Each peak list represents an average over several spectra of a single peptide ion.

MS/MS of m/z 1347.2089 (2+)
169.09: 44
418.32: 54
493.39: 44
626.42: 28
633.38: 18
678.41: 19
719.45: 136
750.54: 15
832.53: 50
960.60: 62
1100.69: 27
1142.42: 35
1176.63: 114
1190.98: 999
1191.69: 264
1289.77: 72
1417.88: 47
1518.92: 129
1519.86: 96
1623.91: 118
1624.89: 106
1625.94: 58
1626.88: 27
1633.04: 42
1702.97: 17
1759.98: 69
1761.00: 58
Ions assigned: 418.32 (y3 +NER) | 719.45 (y6 +STL) | 832.53 (y7 +I) | 960.60 (y8 +Q) | 1176.63 (y10 +SE) | 1289.77 (y11 +L) | 1417.88 (y12 +Q) | 1518.92 (y13 +T) | 1702.97 (y15 +AI) | 1759.98 (y16 +G) | 1142.42 (y21 2+) | 1190.98 (y22 2+ +P) | 1519.86 (y13 isotope) | 1761.00 (y16 isotope)
Candidates, best first:
* ALEPPAINQGAITQLSEQISTLNER (prob. 99%)
Mods: none | Chemical formula: C115H193N33O41 | Calculated mass: 2692.4032 Da | Order taken from the database: A1-E3, P5-Q9, A11-I12, S16-E17, S20-L22, N23-R25

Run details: This one is from Zea mays. Frag. method: HCD. Fragments were measured at unit resolution, so match them within 0.5 m/z.